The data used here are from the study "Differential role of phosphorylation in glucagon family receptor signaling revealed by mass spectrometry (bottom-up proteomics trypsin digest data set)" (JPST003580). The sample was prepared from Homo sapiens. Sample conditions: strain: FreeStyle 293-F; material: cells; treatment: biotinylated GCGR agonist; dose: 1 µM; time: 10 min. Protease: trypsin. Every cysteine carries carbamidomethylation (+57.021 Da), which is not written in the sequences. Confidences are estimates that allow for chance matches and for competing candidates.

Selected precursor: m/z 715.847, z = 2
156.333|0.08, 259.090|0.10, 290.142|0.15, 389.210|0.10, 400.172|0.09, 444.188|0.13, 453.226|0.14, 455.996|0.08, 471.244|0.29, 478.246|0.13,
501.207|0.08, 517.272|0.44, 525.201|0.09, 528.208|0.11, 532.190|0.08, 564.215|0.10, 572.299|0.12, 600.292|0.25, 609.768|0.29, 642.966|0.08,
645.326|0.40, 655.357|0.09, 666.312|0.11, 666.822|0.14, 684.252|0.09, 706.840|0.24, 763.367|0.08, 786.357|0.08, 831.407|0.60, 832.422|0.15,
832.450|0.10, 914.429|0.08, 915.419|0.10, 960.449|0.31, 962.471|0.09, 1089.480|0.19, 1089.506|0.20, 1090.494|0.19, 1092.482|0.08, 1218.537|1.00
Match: VIEEEWQQVDR, very high, 99%
Mods: none
Molecular formula: C62H95N17O22
Theoretical neutral mass: 1429.6838 Da
Bond coverage: 9 of 10
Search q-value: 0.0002
Taxon: Homo sapiens
Stretches of unproven order: D10-R11
Fragment matches: 259.090 int EE, 290.142 y2, 389.210 y3, 444.188 int EWQ, 453.226 b4-H2O, 471.244 b4, 517.272 y4, 600.292 b5, 609.768 y9^2, 645.326 y5, 666.312 y10^2, 706.840 p-H2O^2, 786.357 b6, 831.407 y6, 914.429 b7, 960.449 y7, 1089.506 y8, 1218.537 y9